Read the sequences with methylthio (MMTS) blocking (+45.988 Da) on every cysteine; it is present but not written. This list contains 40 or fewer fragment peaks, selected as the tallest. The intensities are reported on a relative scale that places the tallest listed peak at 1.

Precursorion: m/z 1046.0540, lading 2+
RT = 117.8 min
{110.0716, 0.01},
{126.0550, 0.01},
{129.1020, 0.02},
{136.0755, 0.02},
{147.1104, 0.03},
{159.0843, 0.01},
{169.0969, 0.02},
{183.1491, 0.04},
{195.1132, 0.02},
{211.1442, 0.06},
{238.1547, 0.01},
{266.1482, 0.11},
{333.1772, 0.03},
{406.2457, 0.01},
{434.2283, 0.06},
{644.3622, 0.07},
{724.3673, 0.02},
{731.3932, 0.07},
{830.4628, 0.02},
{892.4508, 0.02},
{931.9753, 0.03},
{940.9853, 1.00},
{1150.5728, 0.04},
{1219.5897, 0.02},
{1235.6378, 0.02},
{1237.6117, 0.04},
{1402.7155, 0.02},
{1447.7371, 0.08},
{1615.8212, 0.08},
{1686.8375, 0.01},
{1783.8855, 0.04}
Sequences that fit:
  PLPPAPAPDEYLVSPITGEK, probability 99%
PTMs: none
Chemical formula: C97H151N21O30
Monoisotopic mass: 2090.0936 Da
Mass error: -0.1 ppm
Matched intensity: 91%
Backbone bonds with an ion: 12 of 19
Observed mass: 2090.093 Da
Order taken from the database: P1-L2, P6-A7, P8-D9, E10-L12, P15-I16, G18-E19
Identified fragments:
129.1020 → y1-18
136.0755 → Imm-Y
147.1104 → y1
169.0969 → internal PA
183.1491 → a2
195.1132 → internal PP
211.1442 → b2
266.1482 → internal PPA
333.1772 → y3
434.2283 → y4
644.3622 → y6
724.3673 → y13^2+
731.3932 → y7
830.4628 → y8
892.4508 → y17^2+
931.9753 → y18-18^2+
940.9853 → y18^2+
1235.6378 → y11
1447.7371 → b14
1615.8212 → y15
1686.8375 → y16
1783.8855 → y17

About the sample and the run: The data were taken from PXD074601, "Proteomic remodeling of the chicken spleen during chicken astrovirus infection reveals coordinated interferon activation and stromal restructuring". The sample is from Gallus gallus. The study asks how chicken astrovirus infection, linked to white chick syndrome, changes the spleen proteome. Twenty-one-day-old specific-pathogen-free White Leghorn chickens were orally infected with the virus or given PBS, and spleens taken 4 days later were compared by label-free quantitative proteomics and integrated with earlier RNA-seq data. Conditions of this sample: strain: specific-pathogen-free White Leghorn; material: spleen; time: 4 days post-infection. Digestion of the proteins employed trypsin. Spectra from Q Exactive.